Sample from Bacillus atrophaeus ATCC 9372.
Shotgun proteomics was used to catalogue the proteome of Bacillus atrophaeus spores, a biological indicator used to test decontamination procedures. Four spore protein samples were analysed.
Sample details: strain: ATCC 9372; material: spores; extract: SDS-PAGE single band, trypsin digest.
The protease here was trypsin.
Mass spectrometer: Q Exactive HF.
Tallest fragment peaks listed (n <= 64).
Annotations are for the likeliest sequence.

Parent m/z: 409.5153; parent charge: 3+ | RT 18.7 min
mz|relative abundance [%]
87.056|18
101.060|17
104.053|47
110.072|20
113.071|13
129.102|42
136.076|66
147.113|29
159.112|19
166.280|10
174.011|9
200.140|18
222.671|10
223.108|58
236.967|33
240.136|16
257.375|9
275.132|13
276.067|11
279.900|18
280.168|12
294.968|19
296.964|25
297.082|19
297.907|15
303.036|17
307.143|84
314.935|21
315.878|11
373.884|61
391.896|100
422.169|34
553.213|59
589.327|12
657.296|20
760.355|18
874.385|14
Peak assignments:
104.05  imm(M)
129.10  y1-H2O
147.11  y1
240.14  b2-NH3
307.14  y2
422.17  y3
553.21  y4
657.30  b7-NH3
Best hit: QKTGAGMMDC[+57.0215]K - 90%
Chemical formula: C47H83N15O17S3; Monoisotopic mass: 1225.5253 Da; Precursor error: -1.0 ppm; Share of listed intensity explained: 33%; Cleavages seen: 4 of 10; Protein: Elongation factor Ts (tsf, A0ABM5LWE4); Protein positions: 13-23; Precursor neutral mass: 1225.524 Da